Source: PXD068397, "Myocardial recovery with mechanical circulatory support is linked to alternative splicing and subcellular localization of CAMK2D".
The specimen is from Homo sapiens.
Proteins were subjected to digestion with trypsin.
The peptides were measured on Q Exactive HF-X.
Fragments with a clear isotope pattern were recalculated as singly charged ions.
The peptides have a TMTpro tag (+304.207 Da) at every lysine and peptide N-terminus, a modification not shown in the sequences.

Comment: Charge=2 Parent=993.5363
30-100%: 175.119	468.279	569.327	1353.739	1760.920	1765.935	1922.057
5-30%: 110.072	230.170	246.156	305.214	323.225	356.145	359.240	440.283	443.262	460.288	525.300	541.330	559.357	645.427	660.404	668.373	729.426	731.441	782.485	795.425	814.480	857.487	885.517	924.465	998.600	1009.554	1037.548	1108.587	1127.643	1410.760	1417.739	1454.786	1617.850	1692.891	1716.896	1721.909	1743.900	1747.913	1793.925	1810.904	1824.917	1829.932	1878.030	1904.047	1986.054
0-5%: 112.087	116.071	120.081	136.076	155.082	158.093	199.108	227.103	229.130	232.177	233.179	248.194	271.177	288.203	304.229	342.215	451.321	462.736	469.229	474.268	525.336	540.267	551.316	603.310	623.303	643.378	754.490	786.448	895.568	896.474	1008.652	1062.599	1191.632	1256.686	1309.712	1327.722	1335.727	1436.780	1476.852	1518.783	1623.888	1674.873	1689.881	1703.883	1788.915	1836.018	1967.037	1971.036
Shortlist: {"YTPEEIAM[Oxidation]ATVTALR": "good, 90%"}
PTMs: oxidation on M8
Theoretical neutral mass: 1985.0464 Da
Bonds covered: 13 of 14
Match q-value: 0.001
Organism: Homo sapiens
Order not fixed by the main ion series: P3-E4
Fragment assignments:
175.119  y1
288.203  y2
359.240  y3
460.288  y4
559.357  y5
660.404  y6
731.441  y7
1062.599  y10
1191.632  y11
1417.739  y13
1518.783  y14
468.279  b1
569.327  b2
795.425  b4
924.465  b5
1037.548  b6
1108.587  b7
158.093  y1-NH3
271.177  y2-NH3
342.215  y3-NH3
443.262  y4-NH3
643.378  y6-NH3
814.480  y8-CH4SO
885.517  y9-CH4SO
998.600  y10-CH4SO
1127.643  y11-CH4SO
1256.686  y12-CH4SO
1353.739  y13-CH4SO
1454.786  y14-CH4SO
551.316  b2-H2O
1793.925  b14-H2O
440.283  a1
541.330  a2
896.474  a5
1009.554  a6
1986.054  precursor
356.145  PEE internal
469.229  PEEI internal
540.267  PEEIA internal
112.087  imm(R-NH3)
136.076  imm(Y)
305.214  tag ion